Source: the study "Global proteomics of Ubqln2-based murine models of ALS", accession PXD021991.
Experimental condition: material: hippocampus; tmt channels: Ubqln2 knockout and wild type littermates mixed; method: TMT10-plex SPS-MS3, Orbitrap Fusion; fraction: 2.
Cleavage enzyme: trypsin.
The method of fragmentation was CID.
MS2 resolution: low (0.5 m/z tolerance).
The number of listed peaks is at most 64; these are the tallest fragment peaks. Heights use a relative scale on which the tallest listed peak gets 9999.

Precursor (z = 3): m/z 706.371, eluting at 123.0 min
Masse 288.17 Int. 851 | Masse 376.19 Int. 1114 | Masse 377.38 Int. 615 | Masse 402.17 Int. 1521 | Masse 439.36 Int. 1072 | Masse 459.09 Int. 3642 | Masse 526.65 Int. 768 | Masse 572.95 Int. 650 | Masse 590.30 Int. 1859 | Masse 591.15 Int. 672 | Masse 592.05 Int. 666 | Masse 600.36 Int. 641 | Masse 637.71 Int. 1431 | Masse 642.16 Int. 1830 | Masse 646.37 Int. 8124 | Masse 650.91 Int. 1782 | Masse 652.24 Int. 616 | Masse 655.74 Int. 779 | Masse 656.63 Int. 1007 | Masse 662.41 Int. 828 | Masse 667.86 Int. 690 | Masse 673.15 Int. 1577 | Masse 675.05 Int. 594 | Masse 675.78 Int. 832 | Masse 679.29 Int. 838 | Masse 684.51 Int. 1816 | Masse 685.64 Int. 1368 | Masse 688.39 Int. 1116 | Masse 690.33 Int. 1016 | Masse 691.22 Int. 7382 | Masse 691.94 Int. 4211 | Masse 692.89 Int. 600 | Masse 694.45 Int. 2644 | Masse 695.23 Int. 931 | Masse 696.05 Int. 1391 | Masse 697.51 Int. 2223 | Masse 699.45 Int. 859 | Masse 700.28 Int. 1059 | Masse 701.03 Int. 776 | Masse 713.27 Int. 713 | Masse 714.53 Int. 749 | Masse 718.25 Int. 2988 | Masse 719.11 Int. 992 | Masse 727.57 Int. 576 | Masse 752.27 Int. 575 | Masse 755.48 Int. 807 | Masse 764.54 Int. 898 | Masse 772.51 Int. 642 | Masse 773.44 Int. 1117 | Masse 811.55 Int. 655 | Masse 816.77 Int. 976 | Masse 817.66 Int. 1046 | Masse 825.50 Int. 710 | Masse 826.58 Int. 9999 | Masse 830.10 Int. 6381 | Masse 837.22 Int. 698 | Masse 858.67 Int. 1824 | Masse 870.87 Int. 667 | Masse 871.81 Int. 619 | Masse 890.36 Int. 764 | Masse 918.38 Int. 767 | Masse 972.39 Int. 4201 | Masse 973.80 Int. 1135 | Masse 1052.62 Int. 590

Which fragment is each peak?
y2 (288.17), y3 (402.17), y4 (459.09), y5 (590.30), y6 (718.25), y8 (918.38), y11++ (646.37), b4 (642.16), b5 (713.27), b6 (826.58), b8 (1052.62), b8++ (526.65), b9++ (600.36), b10++ (650.91), b12++ (764.54), b13++ (830.10), b14++ (858.67), b16++ (972.39), y16-H2O++ (870.87), b11-H2O++ (691.22), b12-H2O++ (755.48), y5 iso1 (591.15), y6 iso1 (719.11)

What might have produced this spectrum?
1) [TMT6plex]-EAPDALPEFTVQMGNLR - 0.99